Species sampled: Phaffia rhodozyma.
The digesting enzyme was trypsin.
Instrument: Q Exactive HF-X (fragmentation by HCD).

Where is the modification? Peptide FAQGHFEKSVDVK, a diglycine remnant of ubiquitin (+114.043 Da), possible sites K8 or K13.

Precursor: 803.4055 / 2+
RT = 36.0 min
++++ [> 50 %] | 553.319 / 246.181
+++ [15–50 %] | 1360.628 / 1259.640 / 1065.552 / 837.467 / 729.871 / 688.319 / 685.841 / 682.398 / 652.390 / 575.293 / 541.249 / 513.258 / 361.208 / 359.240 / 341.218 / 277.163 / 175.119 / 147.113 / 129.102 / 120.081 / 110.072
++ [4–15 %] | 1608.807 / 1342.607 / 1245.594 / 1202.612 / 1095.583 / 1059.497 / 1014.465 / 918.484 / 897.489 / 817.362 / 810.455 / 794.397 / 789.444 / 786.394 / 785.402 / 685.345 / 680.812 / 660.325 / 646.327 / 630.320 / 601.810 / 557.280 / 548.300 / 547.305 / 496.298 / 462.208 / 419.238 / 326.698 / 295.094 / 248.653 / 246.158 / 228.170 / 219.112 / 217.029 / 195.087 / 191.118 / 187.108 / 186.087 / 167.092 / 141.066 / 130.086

The position is K8, as in FAQGHFEK(gg)SVDVK. The assignment to K8 agrees with y1 at 147.113, y2 at 246.181 and b11 at 1360.628, while the assignment to K13 does not.

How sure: 99%
Fragment matches: y2 (246.18); y1 (147.11); b11 (1360.63); y1-H2O (129.10); imm. H (110.07); y8 (1065.55); y3 (361.21); b5 (541.25); a5 (513.26); y10 (1259.64); y12++ (729.87); y11-NH3++ (685.84); imm. F (120.08); b6 (688.32); y1-NH3 (130.09); a2 (191.12); b7 (817.36); b11++ (680.81); y9++ (601.81); y7 (918.48); y2-H2O (228.17); int(QG) (186.09); b8 (1059.50); y10++ (630.32); y5 (547.31); y9 (1202.61); y6 (789.44); parent-H2O++ (794.40); b2 (219.11); int(GH-CO) (167.09); y11-H2O++ (685.35); b10 (1245.59); b11-H2O (1342.61); a6 (660.33); int(GH) (195.09); int(SV) (187.11)